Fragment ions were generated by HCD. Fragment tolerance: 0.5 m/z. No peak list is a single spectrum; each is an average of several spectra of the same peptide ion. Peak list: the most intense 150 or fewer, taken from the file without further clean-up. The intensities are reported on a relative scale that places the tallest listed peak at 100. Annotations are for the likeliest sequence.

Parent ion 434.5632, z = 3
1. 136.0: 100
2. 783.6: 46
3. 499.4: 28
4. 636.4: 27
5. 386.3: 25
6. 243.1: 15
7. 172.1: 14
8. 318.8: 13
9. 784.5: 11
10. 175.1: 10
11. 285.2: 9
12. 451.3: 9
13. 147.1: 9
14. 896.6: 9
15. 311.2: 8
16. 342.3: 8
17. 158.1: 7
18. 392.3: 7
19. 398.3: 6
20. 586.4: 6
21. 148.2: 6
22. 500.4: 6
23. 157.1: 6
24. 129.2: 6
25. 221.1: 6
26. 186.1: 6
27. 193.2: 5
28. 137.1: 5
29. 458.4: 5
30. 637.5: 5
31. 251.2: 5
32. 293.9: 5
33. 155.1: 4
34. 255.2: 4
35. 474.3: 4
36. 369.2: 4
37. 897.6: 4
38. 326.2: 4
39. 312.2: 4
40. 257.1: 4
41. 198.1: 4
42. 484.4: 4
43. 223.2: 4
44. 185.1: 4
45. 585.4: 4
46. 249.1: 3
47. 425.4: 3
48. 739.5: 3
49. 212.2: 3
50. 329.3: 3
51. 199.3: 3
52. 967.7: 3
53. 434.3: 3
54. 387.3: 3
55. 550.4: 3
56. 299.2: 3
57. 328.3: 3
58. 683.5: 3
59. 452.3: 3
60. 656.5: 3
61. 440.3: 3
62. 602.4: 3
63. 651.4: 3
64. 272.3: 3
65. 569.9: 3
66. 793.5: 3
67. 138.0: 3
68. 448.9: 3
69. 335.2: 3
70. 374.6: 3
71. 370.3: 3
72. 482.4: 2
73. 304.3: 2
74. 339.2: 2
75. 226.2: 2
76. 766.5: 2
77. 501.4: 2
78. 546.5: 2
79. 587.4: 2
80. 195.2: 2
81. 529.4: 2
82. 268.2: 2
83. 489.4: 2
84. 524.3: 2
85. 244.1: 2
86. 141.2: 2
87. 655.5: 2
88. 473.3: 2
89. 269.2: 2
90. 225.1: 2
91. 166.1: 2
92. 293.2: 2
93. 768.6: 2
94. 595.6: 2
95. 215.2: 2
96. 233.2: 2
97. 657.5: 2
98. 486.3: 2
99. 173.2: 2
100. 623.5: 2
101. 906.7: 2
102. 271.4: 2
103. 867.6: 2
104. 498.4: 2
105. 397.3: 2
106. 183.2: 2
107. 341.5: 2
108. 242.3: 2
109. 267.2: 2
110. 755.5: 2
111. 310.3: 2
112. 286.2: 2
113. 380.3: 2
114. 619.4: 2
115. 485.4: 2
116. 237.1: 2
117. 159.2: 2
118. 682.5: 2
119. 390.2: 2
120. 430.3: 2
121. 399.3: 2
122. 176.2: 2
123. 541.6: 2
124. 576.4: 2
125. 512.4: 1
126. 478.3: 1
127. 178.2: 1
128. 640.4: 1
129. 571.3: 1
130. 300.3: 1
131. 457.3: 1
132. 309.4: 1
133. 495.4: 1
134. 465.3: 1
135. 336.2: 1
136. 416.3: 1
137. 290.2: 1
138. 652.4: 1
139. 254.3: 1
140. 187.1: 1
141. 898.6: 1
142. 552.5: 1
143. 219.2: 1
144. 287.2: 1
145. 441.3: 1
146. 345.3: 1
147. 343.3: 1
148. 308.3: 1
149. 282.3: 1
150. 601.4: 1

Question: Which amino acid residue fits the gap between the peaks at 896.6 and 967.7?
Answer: The spacing comes out at 71.1. That corresponds to alanine (A), residue mass 71.0.

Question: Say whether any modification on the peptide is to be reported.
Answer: Modifications to report: none.

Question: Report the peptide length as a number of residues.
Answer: The peptide has 12 residues.

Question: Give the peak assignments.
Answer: y1 = 175.1 | y3 = 329.3 | y4 = 386.3 | y5 = 499.4 | y6 = 636.4 | y6++ = 318.8 | y7 = 783.6 | y8 = 896.6 | y9 = 967.7 | y9++ = 484.4 | b2 = 221.1 | b3 = 335.2 | y3-H2O = 311.2 | a2 = 193.2 | immonium Y = 136.0 | y4 iso1 = 387.3 | y5 iso1 = 500.4 | y6 iso1 = 637.5 | y7 iso1 = 784.5 | y8 iso1 = 897.6

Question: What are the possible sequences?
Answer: YGNAIFHLGGPR
Confidence in the match: 99%

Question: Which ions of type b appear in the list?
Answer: b2 and b3.

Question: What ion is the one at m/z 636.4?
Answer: m/z 636.4 is due to y6, that is, the last 6 residues (HLGGPR), charge 1+.